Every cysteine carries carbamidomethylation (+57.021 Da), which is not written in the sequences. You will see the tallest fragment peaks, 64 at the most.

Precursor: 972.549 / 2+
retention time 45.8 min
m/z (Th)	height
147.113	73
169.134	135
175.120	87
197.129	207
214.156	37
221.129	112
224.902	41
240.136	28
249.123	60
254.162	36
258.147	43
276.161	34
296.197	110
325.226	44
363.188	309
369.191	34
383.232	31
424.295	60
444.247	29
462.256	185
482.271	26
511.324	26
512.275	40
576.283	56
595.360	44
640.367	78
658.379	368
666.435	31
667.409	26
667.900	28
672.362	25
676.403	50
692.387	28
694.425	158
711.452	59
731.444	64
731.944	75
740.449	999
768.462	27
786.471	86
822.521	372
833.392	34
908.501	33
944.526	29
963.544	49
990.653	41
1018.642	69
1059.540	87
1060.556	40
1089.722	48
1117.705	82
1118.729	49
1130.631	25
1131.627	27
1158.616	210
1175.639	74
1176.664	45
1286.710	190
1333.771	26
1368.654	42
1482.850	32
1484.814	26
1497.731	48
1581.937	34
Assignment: TFTDPRDILVKPVVSEK (confidence 0.99)
Molecular formula: C88H146N22O27; Calculated monoisotopic mass: 1943.0728 Da; Share of listed intensity explained: 70%; Neutral mass: 1943.083 Da; Order not shown by the fragments: T1-F2, T3-D4, P5-L9, S15-E16
Assigned peaks:
147.113: y1
169.134: int PV-CO
197.129: int PV
221.129: a2
249.123: b2
254.162: int PR
258.147: y2-H2O
296.197: int PVV
325.226: int VKP
363.188: y3
369.191: int DPR
383.232: int PVVS
424.295: int VKPV
444.247: y4-H2O
462.256: y4
482.271: int PRDI
512.275: int PVVSE
595.360: int PRDIL
640.367: y6-H2O
658.379: y6
692.387: b12++
694.425: int PRDILV
731.444: y13-H2O++
731.944: y13-NH3++
740.449: y13++
768.462: y7-H2O
786.471: y7
963.544: p-H2O++
1059.540: b9
1158.616: b10
1286.710: b11

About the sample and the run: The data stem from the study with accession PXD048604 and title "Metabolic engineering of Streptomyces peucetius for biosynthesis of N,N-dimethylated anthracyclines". The material is from Streptomyces peucetius subsp. caesius. Digestion was done with trypsin. Note that the data were acquired on Q Exactive HF with HCD fragmentation.